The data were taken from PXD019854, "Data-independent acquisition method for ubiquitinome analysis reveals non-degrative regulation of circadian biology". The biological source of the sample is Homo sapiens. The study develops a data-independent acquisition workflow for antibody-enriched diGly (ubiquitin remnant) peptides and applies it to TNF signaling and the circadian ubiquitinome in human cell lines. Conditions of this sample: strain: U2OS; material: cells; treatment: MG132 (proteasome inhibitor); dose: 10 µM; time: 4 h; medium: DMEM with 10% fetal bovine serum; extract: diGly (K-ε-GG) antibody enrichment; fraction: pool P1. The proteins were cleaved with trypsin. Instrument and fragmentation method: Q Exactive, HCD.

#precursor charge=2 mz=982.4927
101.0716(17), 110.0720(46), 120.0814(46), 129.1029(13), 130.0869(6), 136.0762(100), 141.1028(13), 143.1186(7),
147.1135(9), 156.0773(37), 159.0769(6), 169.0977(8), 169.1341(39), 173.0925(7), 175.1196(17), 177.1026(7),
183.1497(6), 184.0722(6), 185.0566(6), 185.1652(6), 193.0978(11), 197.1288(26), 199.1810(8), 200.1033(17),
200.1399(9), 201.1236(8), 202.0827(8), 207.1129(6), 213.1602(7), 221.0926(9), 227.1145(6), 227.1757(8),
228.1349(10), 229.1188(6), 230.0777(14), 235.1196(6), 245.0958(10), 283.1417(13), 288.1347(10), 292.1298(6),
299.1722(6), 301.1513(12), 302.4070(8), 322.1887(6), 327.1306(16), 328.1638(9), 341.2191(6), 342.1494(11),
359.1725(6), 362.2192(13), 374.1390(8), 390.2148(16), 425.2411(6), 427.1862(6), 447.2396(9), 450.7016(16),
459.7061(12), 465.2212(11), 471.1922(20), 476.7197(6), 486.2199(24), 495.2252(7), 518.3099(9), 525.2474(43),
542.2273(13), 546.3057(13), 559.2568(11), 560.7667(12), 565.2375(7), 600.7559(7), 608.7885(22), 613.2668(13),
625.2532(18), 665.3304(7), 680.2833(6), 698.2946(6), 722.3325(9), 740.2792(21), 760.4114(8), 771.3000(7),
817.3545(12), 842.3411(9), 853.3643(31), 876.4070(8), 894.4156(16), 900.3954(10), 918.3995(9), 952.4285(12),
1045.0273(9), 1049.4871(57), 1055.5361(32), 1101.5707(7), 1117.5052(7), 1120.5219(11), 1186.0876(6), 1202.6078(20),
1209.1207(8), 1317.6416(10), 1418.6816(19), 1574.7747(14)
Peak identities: 175.1196 = y1+ +R, 322.1887 = y2+ +F, 1055.5361 = y8+, 1202.6078 = y9+ +F, 1317.6416 = y10+ +D, 1418.6816 = y11+ +T, 1574.7747 = y13+ +GV, 390.2148 = b2+ +K(+114.04)F, 447.2396 = b3+ +G, 546.3057 = b4+ +V, 362.2192 = a2+, 518.3099 = a4+, 120.0814 = imm(F), 136.0762 = imm(Y)
Hits:
* K(+114.04)FGVTDFPSC(+57.02)YLLFR 99%
Mods: a diglycine remnant of ubiquitin on K1 and carbamidomethylation on C10; Calculated monoisotopic mass: 1962.9662 Da; Share of listed intensity explained: 24%; Cleavages seen: 8 of 14; Protein: Sulfhydryl oxidase 1 (QSOX1, O00391); Neutral mass: 1962.971 Da; Order taken from the database: K1-F2, P8-L13